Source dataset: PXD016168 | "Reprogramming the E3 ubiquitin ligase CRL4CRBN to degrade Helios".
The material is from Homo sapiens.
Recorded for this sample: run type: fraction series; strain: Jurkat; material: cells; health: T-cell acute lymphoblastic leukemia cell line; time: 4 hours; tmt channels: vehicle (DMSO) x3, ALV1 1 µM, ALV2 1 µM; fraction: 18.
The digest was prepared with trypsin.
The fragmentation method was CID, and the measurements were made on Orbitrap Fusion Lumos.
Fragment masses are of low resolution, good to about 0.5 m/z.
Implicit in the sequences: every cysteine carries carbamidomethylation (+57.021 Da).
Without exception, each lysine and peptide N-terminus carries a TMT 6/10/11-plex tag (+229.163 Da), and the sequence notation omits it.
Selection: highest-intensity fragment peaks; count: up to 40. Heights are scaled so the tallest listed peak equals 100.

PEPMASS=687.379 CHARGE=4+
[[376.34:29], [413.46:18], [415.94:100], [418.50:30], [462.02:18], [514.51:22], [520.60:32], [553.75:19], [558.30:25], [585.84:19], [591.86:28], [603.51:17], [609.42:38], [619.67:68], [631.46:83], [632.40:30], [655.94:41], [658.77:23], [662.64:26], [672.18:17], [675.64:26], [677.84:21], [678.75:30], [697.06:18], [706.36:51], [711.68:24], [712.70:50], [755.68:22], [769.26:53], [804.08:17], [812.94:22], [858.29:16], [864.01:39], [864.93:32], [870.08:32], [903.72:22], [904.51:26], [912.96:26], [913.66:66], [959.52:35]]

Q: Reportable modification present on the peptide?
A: No modification to report.

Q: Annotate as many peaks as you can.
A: b3++ 415.94; y4 631.46; b6++ 619.67; b8++ 769.26; b14+++ 706.36; b7++ 712.70; y4 iso1 632.40; y1 376.34; y11++ 662.64; b11++ 912.96; y12++ 755.68; y7++ 462.02; y6++ 413.46

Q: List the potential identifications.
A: {"KQDLYMWLSNSPHGPSAK": "99%"}

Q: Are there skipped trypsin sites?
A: 1 missed, following K1.

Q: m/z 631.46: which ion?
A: The peak at m/z 631.46 is y4: the last 4 residues (PSAK), charge 1+.

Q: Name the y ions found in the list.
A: y1, y4, y6, y7, y11 and y12.

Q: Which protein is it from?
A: Ribosome biogenesis protein BRX1 homolog (BRIX1, Q8TDN6), residues 123 to 140.